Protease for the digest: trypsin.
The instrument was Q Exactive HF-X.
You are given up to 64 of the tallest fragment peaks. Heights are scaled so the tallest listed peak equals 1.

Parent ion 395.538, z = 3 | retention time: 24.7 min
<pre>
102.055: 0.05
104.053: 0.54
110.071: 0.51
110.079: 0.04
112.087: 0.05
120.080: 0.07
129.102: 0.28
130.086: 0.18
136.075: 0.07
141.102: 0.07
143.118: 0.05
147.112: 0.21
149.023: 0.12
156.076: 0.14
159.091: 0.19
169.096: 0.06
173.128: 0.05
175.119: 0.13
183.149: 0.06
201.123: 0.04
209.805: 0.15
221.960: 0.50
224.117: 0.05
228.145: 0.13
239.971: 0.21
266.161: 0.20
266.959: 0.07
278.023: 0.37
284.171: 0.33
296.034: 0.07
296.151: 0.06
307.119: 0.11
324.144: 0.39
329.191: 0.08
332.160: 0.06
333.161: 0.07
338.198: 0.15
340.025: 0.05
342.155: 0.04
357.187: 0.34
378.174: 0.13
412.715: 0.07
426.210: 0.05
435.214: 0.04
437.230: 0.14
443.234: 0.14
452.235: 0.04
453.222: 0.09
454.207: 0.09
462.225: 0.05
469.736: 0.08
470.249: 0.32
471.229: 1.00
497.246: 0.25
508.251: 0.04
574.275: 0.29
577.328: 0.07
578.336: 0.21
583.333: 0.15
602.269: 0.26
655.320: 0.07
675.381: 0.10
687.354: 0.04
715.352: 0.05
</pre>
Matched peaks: y(1) (147.112), y(2) (284.171), y(3) (470.249), y(4) (583.333), b(2) (228.145), b(3) (357.187), b(4) (471.229), b(5) (602.269), b(6) (715.352), y(1)-H2O (129.102), y(1)-NH3 (130.086), y(2)-H2O (266.161), b(4)-H2O (453.222), b(4)-NH3 (454.207), a(3) (329.191), a(4) (443.234), a(5) (574.275), a(6) (687.354), int. WH-CO (296.151), int. WH (324.144), int. LWH (437.230), immonium E (102.055), immonium M (104.053), immonium H (110.071), immonium R-NH3 (112.087), immonium W (159.091)
ID: RAENMLWHK (confident)
PTMs: none
Calculated mass: 1183.5920 Da
Backbone bonds with an ion: 7 of 8
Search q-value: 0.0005
Observed mass: 1183.592 Da
Residues whose order the peaks leave open: R1-A2